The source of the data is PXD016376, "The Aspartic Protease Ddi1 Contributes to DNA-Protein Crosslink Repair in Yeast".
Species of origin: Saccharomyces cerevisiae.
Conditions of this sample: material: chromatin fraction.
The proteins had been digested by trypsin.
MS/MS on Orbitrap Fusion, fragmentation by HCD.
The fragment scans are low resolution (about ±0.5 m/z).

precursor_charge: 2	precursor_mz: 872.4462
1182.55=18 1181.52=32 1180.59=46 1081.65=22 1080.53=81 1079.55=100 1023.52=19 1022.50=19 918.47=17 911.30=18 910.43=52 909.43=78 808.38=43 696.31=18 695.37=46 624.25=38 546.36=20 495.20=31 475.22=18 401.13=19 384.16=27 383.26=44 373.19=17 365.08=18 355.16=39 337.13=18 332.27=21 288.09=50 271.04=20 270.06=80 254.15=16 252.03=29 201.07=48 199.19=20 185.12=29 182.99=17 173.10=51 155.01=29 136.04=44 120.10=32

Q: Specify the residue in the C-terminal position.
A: Arginine, R.

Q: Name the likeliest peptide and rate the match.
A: EASIYTGITLAEYFR[Label:13C(6)15N(4)]
Reliability: 0.99

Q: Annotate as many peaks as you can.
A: y1 = 185.12, y2 = 332.27, y3 = 495.20, y4 = 624.25, y5 = 695.37, y6 = 808.38, y7 = 909.43, y8 = 1022.50, y9 = 1079.55, y10 = 1180.59, b2 = 201.07, b3 = 288.09, b4 = 401.13, b2-H2O = 182.99, b3-H2O = 270.06, b4-H2O = 383.26, b5-H2O = 546.36, b9-H2O = 918.47, a2 = 173.10, a4 = 373.19, Imm-F = 120.10, Imm-Y = 136.04, y5 M+1 = 696.31, y7 M+1 = 910.43, y9 M+1 = 1080.53, y10 M+1 = 1181.52